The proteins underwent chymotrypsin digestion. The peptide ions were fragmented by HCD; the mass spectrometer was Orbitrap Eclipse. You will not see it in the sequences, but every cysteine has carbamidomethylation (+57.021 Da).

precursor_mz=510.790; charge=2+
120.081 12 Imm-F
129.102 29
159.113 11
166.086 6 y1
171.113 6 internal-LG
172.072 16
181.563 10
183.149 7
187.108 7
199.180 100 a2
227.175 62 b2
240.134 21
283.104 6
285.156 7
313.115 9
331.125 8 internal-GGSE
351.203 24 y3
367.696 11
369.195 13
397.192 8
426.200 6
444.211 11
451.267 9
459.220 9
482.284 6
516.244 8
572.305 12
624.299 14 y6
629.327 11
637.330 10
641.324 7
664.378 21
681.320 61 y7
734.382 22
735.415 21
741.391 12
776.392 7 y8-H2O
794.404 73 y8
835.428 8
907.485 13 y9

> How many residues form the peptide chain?
Peptide length = 10 residues.

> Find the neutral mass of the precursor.
1019.565 Da, obtained as 2 × (m/z − 1.00728).

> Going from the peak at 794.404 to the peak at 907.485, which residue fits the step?
The gap comes to 113.081. The residue that fits is leucine or isoleucine (L/I), residue mass 113.084.

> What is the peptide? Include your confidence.
ILLGGSEKGF (0.99)

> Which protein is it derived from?
Rap guanine nucleotide exchange factor 2 (RAPGEF2, Q9Y4G8), residues 400 to 409.

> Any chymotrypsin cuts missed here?
n = 2; after L2 and L3.

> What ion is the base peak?
m/z 199.180 = a2; the first 2 residues (IL), charge 1+, minus CO.

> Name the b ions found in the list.
b2.